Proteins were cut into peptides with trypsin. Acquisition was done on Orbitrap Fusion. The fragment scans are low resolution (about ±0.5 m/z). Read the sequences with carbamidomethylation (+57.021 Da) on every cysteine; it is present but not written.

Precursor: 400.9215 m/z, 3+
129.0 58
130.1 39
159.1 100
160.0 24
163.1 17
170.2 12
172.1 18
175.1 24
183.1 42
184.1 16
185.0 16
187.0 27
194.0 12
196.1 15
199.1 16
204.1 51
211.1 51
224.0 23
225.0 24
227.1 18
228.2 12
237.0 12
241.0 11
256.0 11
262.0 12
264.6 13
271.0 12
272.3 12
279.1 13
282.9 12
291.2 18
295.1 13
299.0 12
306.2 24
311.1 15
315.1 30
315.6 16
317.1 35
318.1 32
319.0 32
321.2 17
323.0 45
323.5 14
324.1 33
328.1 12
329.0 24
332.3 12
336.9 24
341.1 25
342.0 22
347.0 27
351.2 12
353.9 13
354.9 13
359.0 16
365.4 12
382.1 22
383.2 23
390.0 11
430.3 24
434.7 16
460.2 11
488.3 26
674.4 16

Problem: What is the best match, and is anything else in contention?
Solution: KLVFWPLIGK [99%]

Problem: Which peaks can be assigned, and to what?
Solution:
204.1: y2
317.1: y3
430.3: y4
488.3: b4
674.4: b5
129.0: y1-H2O
187.0: y2-NH3
159.1: immonium W